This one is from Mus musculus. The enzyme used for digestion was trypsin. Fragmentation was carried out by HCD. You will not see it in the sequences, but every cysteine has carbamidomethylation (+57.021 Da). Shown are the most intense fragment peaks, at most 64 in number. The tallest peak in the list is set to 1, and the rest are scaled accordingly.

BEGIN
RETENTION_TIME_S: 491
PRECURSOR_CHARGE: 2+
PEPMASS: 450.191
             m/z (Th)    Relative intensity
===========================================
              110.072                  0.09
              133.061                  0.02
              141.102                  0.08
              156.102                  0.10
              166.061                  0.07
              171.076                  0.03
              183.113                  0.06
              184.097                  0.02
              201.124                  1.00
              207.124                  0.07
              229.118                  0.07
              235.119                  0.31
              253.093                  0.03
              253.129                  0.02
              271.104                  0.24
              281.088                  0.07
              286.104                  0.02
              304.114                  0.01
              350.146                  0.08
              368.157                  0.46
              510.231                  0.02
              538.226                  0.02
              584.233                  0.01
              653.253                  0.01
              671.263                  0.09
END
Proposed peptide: DISTDPHD, secure, 99%
Modifications: none
Molecular formula: C36H54N10O17
Monoisotopic mass: 898.3668 Da
Explained intensity: 83%
Bonds covered: 4 of 7
Protein: Transmembrane protein 141 (Tmem141, A2AJB2)
Precursor neutral mass: 898.367 Da
Stretches of unproven order: D1-I2, T4-D5, H7-D8
Identified fragments:
- 110.072: Imm-H
- 201.124: a2
- 207.124: int(PH-28)
- 229.118: b2
- 235.119: int(PH)
- 253.093: y2-18
- 271.104: y2
- 286.104: int(STD-18)
- 304.114: int(STD)
- 350.146: y3-18
- 368.157: y3
- 584.233: y5
- 653.253: y6-18
- 671.263: y6